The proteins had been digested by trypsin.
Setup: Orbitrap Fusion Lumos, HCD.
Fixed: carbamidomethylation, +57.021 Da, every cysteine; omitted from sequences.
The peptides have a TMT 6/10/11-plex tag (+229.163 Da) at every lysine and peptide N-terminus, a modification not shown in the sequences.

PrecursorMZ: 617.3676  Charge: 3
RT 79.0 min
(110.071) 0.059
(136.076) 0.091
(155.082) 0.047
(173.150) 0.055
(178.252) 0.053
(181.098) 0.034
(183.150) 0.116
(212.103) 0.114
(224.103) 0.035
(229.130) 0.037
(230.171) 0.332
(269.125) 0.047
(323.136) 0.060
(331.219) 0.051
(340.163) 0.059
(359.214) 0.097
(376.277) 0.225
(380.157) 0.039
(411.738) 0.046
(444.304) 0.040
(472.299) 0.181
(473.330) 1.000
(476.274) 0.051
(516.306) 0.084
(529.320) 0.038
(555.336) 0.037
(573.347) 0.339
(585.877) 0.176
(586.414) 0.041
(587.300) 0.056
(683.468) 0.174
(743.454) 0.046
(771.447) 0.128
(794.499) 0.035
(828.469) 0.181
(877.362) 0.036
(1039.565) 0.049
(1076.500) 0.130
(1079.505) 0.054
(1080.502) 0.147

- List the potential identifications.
  1. EITPTGPNQPIPK 0.99

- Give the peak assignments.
  473.33 y2
573.35 b3
230.17 intact tag
376.28 y1
472.30 b2
828.47 b6
683.47 y4
771.45 b5
212.10 int(PN)
359.21 b1
340.16 int(PNQ)
331.22 a1
1039.57 b8
155.08 int(GP)
269.13 int(GPN)
743.45 a5
586.41 y3
444.30 a2
555.34 b3-H2O
794.50 y5-NH3